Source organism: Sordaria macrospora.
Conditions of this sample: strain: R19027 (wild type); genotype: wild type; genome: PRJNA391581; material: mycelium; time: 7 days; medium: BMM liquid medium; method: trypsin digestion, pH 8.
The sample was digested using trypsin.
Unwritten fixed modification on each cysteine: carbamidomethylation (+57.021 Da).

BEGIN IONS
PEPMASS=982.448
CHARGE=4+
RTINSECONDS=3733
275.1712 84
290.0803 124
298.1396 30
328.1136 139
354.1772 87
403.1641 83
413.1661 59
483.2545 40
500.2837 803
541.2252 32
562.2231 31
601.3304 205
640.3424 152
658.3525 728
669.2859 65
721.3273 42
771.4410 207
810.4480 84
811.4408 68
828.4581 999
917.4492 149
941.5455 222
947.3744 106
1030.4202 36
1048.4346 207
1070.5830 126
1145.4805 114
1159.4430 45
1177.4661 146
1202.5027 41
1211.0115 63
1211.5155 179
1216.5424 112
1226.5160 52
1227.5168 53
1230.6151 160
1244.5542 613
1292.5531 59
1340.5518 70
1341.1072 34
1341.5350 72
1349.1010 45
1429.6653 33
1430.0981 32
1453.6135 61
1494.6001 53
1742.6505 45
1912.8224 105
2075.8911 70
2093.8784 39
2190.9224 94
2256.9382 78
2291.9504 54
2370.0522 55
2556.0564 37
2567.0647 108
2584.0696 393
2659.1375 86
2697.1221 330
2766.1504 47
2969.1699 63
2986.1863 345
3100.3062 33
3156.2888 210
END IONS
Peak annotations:
* 275.1712 = y2 +QK
* 500.2837 = y4 +PQ
* 601.3304 = y5 +T
* 658.3525 = y6 +G
* 771.4410 = y7 +I
* 828.4581 = y8 +G
* 941.5455 = y9 +I
* 1070.5830 = y10 +E
* 1230.6151 = y11 +C
* 328.1136 = b3 +PDD
* 562.2231 = b5 +PH
* 1048.4346 = b9
* 1145.4805 = b10 +P
* 1244.5542 = b11 +V
* 1912.8224 = b17
* 2075.8911 = b18 +Y
* 2190.9224 = b19 +D
* 2291.9504 = b20 +T
* 1211.0115 = b21++ +E
* 2584.0696 = b22 +Y
* 1292.5531 = b22++
* 483.2545 = y4-NH3
* 640.3424 = y6-H2O
* 810.4480 = y8-H2O
* 811.4408 = y8-NH3
* 917.4492 = y16-H2O++
* 1030.4202 = b9-H2O
* 1227.5168 = b11-NH3
* 1202.5027 = b21-NH3++
* 2567.0647 = b22-NH3
* 2969.1699 = b25-NH3
* 290.0803 = int. CE
* 298.1396 = int. PAE
* 354.1772 = int. PQQ
* 403.1641 = int. LCE
* 413.1661 = int. PAED
* 541.2252 = int. PAEDQ
* 669.2859 = int. PAEDQQ
* 721.3273 = int. PHKDNE
Peptide matches: {"PDDPHKDNEPVPAEDQQYDTEYLCEIGIGTPQQK": "near certain"}
Modified residues: only the fixed ones
Elemental formula: C168H252N44O63S
Explained intensity: 74%
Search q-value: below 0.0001
From protein: Peptidase A1 domain-containing protein (SMACR_07843, A0A8S8ZLD4)
Species: Sordaria macrospora
Measured neutral mass: 3925.763 Da
Cleavage: one end was not made by the enzyme